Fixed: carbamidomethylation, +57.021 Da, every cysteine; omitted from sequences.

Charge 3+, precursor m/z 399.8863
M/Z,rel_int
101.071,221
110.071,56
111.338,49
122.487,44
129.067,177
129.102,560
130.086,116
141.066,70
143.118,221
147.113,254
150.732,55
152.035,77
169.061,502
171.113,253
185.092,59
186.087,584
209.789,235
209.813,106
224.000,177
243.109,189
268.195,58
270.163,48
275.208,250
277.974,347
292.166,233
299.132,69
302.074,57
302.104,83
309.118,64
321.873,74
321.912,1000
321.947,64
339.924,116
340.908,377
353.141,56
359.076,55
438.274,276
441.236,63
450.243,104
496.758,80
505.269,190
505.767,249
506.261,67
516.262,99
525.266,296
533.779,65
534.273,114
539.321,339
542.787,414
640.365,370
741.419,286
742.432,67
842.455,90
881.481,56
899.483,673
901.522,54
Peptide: IGQGTTTTYKK
Probability: 99%
Modifications: none | Formula: C52H88N14O18 | Monoisotopic mass: 1196.6401 Da | Mass error: -2.5 ppm | Bond coverage: 10 of 10 | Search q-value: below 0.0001 | Protein: Lipoprotein (BSQ49_05695, A0A3S6QP14) | Residues: 304-314 | Protein's organism: Liquorilactobacillus hordei | Residues the ladder does not order: none
Fragment ions: imm. Q = 101.071, y1-H2O = 129.102, y1-NH3 = 130.086, a2 = 143.118, y1 = 147.113, b2 = 171.113, internal GQ = 186.087, internal GQG = 243.109, y4++ = 270.163, y2 = 275.208, internal YK = 292.166, y3 = 438.274, y8-H2O++ = 441.236, y8++ = 450.243, y9-H2O++ = 505.269, y9-NH3++ = 505.767, y10-H2O++ = 533.779, y10-NH3++ = 534.273, y4 = 539.321, y10++ = 542.787, y5 = 640.365, y6 = 741.419, y7 = 842.455, y8-H2O = 881.481, y8 = 899.483

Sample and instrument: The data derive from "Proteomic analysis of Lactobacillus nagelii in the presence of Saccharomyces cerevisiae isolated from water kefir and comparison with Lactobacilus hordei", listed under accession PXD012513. Experimental condition: organism: Liquorilactobacillus hordei; strain: TMW 1.1822; material: whole culture cells; treatment: none (single culture); time: 10 hour; medium: water kefir medium. The proteins had been digested by trypsin. Mass spectrometer Q Exactive HF, fragmentation HCD.